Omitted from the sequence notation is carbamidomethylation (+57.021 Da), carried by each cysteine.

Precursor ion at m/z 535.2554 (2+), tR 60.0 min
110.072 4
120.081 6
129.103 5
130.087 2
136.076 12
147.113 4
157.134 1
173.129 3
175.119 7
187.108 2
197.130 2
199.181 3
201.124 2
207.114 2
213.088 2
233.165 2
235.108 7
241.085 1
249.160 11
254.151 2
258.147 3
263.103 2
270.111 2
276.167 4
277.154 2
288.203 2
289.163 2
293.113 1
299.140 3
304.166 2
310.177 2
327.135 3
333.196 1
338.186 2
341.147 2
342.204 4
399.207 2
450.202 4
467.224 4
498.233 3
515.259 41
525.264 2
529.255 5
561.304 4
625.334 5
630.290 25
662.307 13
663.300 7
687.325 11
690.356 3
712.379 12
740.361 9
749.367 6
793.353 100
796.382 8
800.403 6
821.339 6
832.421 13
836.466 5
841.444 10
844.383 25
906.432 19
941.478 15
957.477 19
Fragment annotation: 175.119 = y1 +R, 304.166 = y2 +E, 467.224 = y3 +Y, 630.290 = y4 +Y, 793.353 = y5 +Y, 906.432 = y6 +I, 277.154 = b2 +YI, 450.202 = y3-NH3, 249.160 = a2, 136.076 = Imm-Y
Best candidate: YIYYYER
Posterior probability: 99%
Mods: none; Chemical formula: C53H68N10O14; Theoretical neutral mass: 1068.4916 Da; Precursor mass error: +4.3 ppm; Bond coverage: 6 of 6; From protein: Vacuolar protein sorting-associated protein 35 (BN1205_102760, B6KFQ5); Taxon: Toxoplasma gondii; Measured neutral mass: 1068.496 Da

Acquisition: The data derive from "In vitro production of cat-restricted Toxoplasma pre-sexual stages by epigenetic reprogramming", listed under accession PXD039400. The study's record names Homo sapiens and Toxoplasma gondii RH. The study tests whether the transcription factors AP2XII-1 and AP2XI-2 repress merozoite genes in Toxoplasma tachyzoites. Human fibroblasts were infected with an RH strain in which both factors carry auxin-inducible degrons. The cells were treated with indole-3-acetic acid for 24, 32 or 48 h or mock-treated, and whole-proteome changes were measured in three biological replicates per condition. The sample: strain: RH AP2XII-1 mAID / AP2XI-2 mAID; material: infected human foreskin fibroblast cells; genotype: AP2XII-1 and AP2XI-2 conditional double knockdown (auxin-inducible degron); treatment: indole-3-acetic acid (AP2 depletion); time: 48 h; medium: DMEM with 10% fetal bovine serum. Protein digestion was performed with trypsin. Measurements were performed with Q Exactive HF as the instrument.